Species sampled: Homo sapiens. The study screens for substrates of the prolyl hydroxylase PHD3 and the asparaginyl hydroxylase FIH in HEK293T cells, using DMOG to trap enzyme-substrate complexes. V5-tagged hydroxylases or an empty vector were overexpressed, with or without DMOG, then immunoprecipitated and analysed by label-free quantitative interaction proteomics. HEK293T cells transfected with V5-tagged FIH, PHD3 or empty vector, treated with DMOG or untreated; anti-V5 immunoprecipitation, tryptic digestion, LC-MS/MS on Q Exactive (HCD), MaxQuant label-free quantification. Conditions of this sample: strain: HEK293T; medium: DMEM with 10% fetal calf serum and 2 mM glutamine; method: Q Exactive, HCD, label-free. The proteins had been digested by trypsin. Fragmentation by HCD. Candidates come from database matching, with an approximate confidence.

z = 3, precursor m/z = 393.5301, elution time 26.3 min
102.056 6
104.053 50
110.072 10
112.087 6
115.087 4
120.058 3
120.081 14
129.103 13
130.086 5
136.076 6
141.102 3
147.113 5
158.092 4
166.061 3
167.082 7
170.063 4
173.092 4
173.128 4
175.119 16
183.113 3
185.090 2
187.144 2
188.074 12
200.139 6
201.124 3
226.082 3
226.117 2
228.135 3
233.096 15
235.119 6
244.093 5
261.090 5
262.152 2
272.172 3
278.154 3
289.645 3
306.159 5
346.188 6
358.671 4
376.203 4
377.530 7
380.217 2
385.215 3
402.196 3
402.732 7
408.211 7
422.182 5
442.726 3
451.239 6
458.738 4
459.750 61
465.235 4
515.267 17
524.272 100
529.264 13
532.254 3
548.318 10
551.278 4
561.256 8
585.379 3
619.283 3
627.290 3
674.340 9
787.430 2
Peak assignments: 175.119: y(1) | 262.152: y(2) | 422.182: y(3) | 289.645: y(4)^2+ | 346.188: y(5)^2+ | 402.732: y(6)^2+ | 459.750: y(7)^2+ | 524.272: y(8)^2+ | 261.090: b(2) | 158.092: y(1)-17 | 561.256: y(4)-17 | 674.340: y(5)-17 | 787.430: y(6)-17 | 451.239: y(7)-17^2+ | 515.267: y(8)-18^2+ | 233.096: a(2) | 200.139: int(NL-28) | 226.082: int(EN-18) | 228.135: int(NL) | 244.093: int(EN) | 102.056: imm E | 104.053: imm M | 112.087: imm R-17
Putative peptide: MENLLRC(cam)SR
How sure: high
Mods: carbamidomethylation on C7 | Molecular formula: C46H83N17O15S2 | Theoretical neutral mass: 1177.5696 Da | Neutral mass: 1177.568 Da